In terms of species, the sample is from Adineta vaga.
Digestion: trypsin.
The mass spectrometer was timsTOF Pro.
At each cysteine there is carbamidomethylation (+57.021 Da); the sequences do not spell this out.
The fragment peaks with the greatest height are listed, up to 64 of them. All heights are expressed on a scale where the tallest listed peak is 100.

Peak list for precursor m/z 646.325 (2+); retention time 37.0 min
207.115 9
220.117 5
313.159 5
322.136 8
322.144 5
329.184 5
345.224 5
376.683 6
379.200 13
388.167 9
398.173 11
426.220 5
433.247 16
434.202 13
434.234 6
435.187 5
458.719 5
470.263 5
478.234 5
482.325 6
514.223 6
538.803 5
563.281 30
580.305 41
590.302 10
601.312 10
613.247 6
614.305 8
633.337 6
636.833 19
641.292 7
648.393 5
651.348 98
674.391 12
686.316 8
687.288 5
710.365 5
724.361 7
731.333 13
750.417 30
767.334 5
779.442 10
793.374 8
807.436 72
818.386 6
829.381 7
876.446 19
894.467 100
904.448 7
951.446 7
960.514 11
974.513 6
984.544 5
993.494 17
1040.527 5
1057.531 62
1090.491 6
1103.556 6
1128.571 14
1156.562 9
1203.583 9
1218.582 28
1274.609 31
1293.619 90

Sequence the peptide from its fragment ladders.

The precursor m/z of 646.325 at charge 2+ translates to a neutral mass of 1290.635 Da.

In the y series, reading runs from the C-terminus and begins at water plus a proton (19.018):
y? 433.247: +414.229 = a gap (residues unknown)
y? 580.305: +147.058 = F
y? 651.348: +71.043 = A
y? 750.417: +99.069 = V
y? 807.436: +57.019 = G
y? 894.467: +87.031 = S
y? 1057.531: +163.064 = Y
y? 1128.571: +71.040 = A
Whole peptide (MH+) minus the last y ion: 163.07 = Y

b series, read from the N-terminus, starting from a proton (1.007):
b? 398.173: +397.166 = a gap (residues unknown)
b? 641.292: +243.119 = possibly D + K, or G + W, or R + S

Partial sequence: YAYSGVAF(414.229 Da).

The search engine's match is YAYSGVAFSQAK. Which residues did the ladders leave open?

The gap of 414.229 is SQAK, calculated 414.223.
The whole peptide comes to 1290.624 Da, against 1290.635 measured.

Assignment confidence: confident, 99%
Labelled peaks:
- y4, 433.247
- y5, 580.305
- y6, 651.348
- y7, 750.417
- y8, 807.436
- y9, 894.467
- y10, 1057.531
- y11, 1128.571
- b3, 398.173
- b6, 641.292
- y3-NH3, 329.184
- y5-NH3, 563.281
- y6-H2O, 633.337
- y9-H2O, 876.446
- a2, 207.115
- internal AFSQ, 434.202